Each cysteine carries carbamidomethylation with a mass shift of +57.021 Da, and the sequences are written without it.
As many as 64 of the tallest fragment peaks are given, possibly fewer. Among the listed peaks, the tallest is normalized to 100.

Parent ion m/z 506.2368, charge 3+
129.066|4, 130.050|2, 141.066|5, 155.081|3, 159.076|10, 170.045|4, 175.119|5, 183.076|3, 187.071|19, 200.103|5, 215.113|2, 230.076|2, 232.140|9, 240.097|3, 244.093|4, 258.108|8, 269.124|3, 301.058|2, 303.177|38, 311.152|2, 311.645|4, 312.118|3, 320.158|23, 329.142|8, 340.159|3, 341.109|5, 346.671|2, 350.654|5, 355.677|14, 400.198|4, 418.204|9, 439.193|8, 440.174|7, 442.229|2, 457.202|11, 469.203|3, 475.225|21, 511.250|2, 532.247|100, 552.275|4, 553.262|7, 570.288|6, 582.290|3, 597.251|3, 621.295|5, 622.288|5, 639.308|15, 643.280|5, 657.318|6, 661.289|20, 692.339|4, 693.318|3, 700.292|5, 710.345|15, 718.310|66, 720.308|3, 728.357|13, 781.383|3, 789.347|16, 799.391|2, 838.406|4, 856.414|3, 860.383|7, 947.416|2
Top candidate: QAEQLSAAGEGGDAGR
Reliability: 99%
Competing matches: none close
Chemical formula: C59H97N21O26; Calculated monoisotopic mass: 1515.6914 Da; Precursor mass error: -1.8 ppm; Explained intensity: 82%; From protein: RNA-binding protein PNO1 (PNO1, Q9NRX1); Order taken from the database: Q1-A2
Peak assignments: y1 (175.119) | y2 (232.140) | y3 (303.177) | y4 (418.204) | y5 (475.225) | y6 (532.247) | y7 (661.289) | y8 (718.310) | y9 (789.347) | y10 (860.383) | y11 (947.416) | b2 (200.103) | b3 (329.142) | b4 (457.202) | b5 (570.288) | b6 (657.318) | b7 (728.357) | b8 (799.391) | b9 (856.414) | y2-NH3 (215.113) | y4-H2O (400.198) | y7-H2O (643.280) | y8-H2O++ (350.654) | b2-NH3 (183.076) | b3-NH3 (312.118) | b4-H2O (439.193) | b4-NH3 (440.174) | b5-H2O (552.275) | b5-NH3 (553.262) | b6-H2O (639.308) | b7-H2O (710.345) | b8-H2O (781.383) | b9-H2O (838.406) | int. AG (129.066) | int. SA-H2O (141.066) | int. SA (159.076) | int. GE (187.071) | int. GGD (230.076) | int. EQ-H2O (240.097) | int. GEG (244.093) | int. EQ (258.108) | int. AEQL (442.229)

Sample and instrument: Derived from Homo sapiens. The enzyme used for digestion was trypsin. Fragmentation used: HCD.